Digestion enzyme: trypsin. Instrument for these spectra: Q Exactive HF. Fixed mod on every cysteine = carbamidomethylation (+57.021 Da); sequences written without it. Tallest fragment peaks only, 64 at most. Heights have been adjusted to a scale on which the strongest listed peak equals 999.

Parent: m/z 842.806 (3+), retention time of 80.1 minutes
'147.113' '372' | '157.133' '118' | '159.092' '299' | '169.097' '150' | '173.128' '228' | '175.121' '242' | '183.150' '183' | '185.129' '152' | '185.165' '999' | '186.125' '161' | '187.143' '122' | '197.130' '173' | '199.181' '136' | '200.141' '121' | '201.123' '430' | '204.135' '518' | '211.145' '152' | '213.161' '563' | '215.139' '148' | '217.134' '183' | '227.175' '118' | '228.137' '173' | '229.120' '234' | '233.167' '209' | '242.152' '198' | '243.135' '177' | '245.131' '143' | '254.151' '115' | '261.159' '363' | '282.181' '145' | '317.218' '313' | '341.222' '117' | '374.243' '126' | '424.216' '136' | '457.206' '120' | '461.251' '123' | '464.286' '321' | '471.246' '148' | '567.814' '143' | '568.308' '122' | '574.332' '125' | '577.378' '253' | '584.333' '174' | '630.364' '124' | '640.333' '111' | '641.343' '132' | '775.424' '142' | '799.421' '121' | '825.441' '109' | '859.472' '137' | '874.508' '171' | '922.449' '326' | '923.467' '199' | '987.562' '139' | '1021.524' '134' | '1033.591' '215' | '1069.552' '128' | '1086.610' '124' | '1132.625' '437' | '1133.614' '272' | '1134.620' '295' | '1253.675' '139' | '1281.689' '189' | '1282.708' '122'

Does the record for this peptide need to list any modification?
Yes. Reportable: oxidation on M9.

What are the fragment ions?
y1 at 147.113, a2 at 185.165, y2-H2O at 186.125, y2 at 204.135, b2 at 213.161, y3 at 317.218, internal NIL at 341.222, internal ILF at 374.243, internal DNNI at 457.206, y4 at 464.286, b9²⁺ at 567.814, y5 at 577.378, b5 at 630.364, b10²⁺ at 641.343, b7 at 874.508, b8 at 987.562, y10 at 1132.625, b9 at 1134.620, b10 at 1281.689

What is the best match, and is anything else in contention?
LVFNRPFLM[+15.9949]FIVDNNILFLGK (99%)

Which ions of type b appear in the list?
b2, b5, b7, b8, b9 and b10.

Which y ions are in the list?
y1, y2, y3, y4, y5 and y10.